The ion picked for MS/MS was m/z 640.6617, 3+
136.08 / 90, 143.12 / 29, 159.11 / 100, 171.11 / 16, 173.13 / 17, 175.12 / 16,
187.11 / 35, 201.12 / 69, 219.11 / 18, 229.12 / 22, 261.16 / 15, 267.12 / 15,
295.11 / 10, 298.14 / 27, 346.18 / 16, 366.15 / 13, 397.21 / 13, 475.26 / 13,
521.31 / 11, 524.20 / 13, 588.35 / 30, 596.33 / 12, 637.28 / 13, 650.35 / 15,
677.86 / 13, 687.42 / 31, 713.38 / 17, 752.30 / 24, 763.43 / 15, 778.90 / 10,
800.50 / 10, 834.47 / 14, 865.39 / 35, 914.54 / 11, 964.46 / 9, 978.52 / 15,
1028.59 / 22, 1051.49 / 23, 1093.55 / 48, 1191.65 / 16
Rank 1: LSYMAYYNNLVLK(+57.02)DR, 70%; or LSYMAYYNNLVLKD(+57.02)R, 5%
Observed mass: 1918.963 Da
Peak labels under the best match: 136.08 = imm. Y | 201.12 = b2 | 687.42 = y5 | 588.35 = y4 | 1028.59 = y8 | 713.38 = y11++ | 173.13 = a2 | 1191.65 = y9 | 346.18 = b3-H2O | 175.12 = y1 | 267.12 = internal YM-CO | 475.26 = y3 | 677.86 = y10++ | 366.15 = internal YMA | 596.33 = y9++ | 914.54 = y7 | 295.11 = internal YM | 778.90 = y12++ | 800.50 = y6

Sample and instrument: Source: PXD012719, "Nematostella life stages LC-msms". The sample analysed here came from Nematostella vectensis. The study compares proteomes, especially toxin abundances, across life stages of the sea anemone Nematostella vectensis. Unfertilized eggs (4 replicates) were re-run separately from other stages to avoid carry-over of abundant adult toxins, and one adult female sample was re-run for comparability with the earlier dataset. The digesting enzyme was trypsin. The fragmentation method was HCD, and the measurements were made on Q Exactive.